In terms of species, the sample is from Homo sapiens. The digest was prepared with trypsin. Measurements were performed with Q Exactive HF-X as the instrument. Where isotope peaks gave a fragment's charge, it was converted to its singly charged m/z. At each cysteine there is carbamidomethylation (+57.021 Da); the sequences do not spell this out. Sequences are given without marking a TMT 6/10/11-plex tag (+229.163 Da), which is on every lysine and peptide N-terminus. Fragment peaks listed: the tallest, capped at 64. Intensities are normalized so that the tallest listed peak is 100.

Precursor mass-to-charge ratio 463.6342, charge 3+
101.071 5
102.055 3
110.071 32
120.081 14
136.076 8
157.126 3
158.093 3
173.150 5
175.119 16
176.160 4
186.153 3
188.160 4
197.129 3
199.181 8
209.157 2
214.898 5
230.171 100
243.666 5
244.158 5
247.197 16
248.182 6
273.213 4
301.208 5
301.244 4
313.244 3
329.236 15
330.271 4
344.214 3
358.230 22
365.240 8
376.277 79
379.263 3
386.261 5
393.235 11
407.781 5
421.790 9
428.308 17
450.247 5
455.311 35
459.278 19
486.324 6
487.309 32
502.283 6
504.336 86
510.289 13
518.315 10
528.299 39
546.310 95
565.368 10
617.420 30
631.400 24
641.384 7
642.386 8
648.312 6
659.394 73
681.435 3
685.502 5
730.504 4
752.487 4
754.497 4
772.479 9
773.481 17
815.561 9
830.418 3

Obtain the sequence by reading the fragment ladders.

The precursor at m/z 463.6342, charge 3+, has a neutral mass of 1387.881 Da.

y series, reading in from the C-terminus, initial value water plus a proton (19.018):
y1 376.277: +357.259 = K(+229.16)
y2 504.336: +128.059 = Q
y3 617.420: +113.084 = L/I
y4 730.504: +113.084 = L/I
Delta (MH+ - last y): 658.38 = a gap (residues unknown)

b-ion series, N-terminus onward, starting at 1.007 (a proton):
b1 358.230: +357.223 = Q with the terminal +229.16
b2 459.278: +101.048 = T
b3 546.310: +87.032 = S
b4 659.394: +113.084 = L/I
b5 772.479: +113.085 = L/I
Mass difference, last b ion to MH+ minus H2O: 598.40 = a gap (residues unknown)

The peptide matched here is QTSILIQK; its mass is calculated as 1387.880 Da. The masses do not tell L from I, so that choice is not read from the ladders.

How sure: firm
Annotation:
ion	m/z
y(1)	376.28
y(2)	504.34
y(3)	617.42
y(4)	730.50
b(1)	358.23
b(2)	459.28
b(3)	546.31
b(4)	659.39
b(5)	772.48
y(2)-18	486.32
y(2)-17	487.31
y(2)-17^2+	244.16
b(3)-18	528.30
b(4)-18	641.38
a(3)	518.32
a(4)	631.40
immonium Q	101.07
whole tag	230.17